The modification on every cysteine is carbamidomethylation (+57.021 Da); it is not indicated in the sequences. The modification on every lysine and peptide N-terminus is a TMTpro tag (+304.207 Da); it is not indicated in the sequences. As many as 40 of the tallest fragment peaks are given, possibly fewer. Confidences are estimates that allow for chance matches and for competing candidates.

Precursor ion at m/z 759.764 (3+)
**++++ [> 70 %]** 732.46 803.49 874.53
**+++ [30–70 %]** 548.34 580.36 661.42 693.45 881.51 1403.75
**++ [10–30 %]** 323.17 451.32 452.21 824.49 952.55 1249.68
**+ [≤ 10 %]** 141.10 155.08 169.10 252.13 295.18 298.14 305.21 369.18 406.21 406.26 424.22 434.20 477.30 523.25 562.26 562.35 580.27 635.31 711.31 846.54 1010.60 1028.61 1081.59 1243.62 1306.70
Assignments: 451.32 [y1+]; 580.36 [y2+]; 693.45 [y3+]; 824.49 [y4+]; 881.51 [y5+]; 952.55 [y6+]; 1081.59 [y7+]; 1249.68 [y9+]; 1306.70 [y10+]; 1403.75 [y11+]; 406.26 [b1+]; 477.30 [b2+]; 548.34 [b3+]; 661.42 [b4+]; 732.46 [b5+]; 803.49 [b6+]; 874.53 [b7+]; 1028.61 [b9+]; 562.35 [y2-H2O+]; 1010.60 [b9-H2O+]; 846.54 [a7+]; 141.10 [AP-CO internal]; 155.08 [PG internal]; 169.10 [AP internal]; 252.13 [PGP internal]; 298.14 [PAE internal]; 323.17 [APGP internal]; 369.18 [PAEA internal]; 452.21 [PGPAE internal]; 523.25 [PGPAEA internal]; 305.21 [cleaved tag]
Best candidate: TAALAAAPGPAEAGMLEK [confident, 99%]
Chemical formula: C88[13C]14H171N21[15N]4O30S; Calculated mass: 2276.2695 Da; Explained intensity: 93%; Taxon: Rattus norvegicus; Observed mass: 2276.270 Da

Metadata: The analysed material came from Rattus norvegicus. Recorded for this sample: material: hippocampus; time: aged (70 weeks old at start); tmt mix: ethanol gavage and water gavage rats; fraction: 2. Enzyme used for proteolysis: trypsin. MS/MS acquired on Q Exactive HF.